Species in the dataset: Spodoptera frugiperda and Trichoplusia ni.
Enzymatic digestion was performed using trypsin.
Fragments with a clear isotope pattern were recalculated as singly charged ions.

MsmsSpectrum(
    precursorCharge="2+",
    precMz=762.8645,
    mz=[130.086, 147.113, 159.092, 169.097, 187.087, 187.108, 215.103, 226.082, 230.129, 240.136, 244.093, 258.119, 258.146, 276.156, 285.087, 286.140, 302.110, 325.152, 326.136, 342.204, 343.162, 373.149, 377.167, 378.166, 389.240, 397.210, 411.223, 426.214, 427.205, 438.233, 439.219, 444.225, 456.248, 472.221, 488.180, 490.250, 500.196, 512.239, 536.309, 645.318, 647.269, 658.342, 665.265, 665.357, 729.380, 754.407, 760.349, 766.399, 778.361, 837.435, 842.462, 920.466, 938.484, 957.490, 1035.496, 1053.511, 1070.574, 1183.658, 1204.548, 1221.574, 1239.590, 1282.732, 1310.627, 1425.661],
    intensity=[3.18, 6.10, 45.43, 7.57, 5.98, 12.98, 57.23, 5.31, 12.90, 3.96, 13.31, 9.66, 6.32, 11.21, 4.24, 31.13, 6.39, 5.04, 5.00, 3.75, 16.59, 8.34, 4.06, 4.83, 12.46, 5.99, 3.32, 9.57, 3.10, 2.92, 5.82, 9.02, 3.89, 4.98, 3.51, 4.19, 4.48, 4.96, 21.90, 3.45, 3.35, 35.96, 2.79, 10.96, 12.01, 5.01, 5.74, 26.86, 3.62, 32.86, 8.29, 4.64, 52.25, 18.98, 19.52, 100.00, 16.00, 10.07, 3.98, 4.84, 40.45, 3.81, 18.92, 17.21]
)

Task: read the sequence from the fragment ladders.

The neutral mass is 1523.714 Da for the 2+ precursor at m/z 762.8645.

We read the y series from the C-terminus, starting from water plus a proton (19.018):
y1 147.113: +128.095 = K
y2 276.156: +129.043 = E
y3 389.240: +113.084 = L/I
y4 536.309: +147.069 = F
y5 665.357: +129.048 = E
y6 766.399: +101.042 = T
y7 837.435: +71.036 = A
y8 938.484: +101.049 = T
y9 1053.511: +115.027 = D
y10 1239.590: +186.079 = W
y11 1310.627: +71.037 = A
y12 1425.661: +115.034 = D
Last y ion to whole peptide (MH+): 99.06 = V

b ions read from the N-terminal end; the starting point is a proton (1.007):
b2 215.103: +214.096 = a gap that may be D + V (this step gives no order)
b3 286.140: +71.037 = A
b4 472.221: +186.081 = W

Matched to VDAWDTATEFLEK, 1523.714 Da calc. Note that the steps do not separate L from I.

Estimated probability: 99%
Peaks accounted for: 1053.511 (y9), 215.103 (b2), 938.484 (y8), 159.092 (imm. W), 1239.590 (y10), 837.435 (y7), 286.140 (b3), 766.399 (y6), 536.309 (y4), 1035.496 (y9-H2O), 1310.627 (y11), 1425.661 (y12), 187.108 (a2), 389.240 (y3), 276.156 (y2), 665.357 (y5), 444.225 (a4), 373.149 (DAW internal), 258.146 (a3), 147.113 (y1), 472.221 (b4), 1221.574 (y10-H2O), 378.166 (TEF internal), 920.466 (y8-H2O), 488.180 (DAWD internal), 130.086 (y1-NH3)